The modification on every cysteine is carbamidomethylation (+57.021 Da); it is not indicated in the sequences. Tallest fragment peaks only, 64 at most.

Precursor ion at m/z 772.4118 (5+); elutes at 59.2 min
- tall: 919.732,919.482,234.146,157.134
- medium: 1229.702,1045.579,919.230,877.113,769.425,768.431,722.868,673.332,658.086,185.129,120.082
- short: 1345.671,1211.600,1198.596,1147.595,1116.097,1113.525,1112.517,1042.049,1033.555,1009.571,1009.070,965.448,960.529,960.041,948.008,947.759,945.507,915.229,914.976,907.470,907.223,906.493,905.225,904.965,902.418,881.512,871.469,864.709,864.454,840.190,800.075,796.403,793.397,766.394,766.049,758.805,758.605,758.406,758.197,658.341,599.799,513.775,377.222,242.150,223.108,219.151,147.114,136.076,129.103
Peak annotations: 147.114 is y1, 234.146 is y2, 513.775 is y8^2, 1198.596 is y10, 599.799 is y10^2, 1345.671 is y11, 673.332 is y11^2, 722.868 is y12^2, 796.403 is y13^2, 877.113 is y21^3, 758.197 is y31^5, 185.129 is b2, 242.150 is b3, 1229.702 is b11, 1009.070 is b17^2, 906.493 is b23^3, 129.103 is y1-H2O, 871.469 is b8-NH3, 157.134 is a2, 120.082 is imm F, 136.076 is imm Y, 1009.571 is b17^2 iso1
Rank 1: ALGYVLDRIIDQRFEKVSYFVFGDFNFRLDSK - probable, 90%
PTMs: none; Formula: C181H269N45O49; Error: +7.4 ppm; Share of listed intensity explained: 37%; Taxon: Homo sapiens; Precursor neutral mass: 3857.023 Da

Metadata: The sample was prepared from Homo sapiens. Protease: trypsin. Ions fragmented via HCD.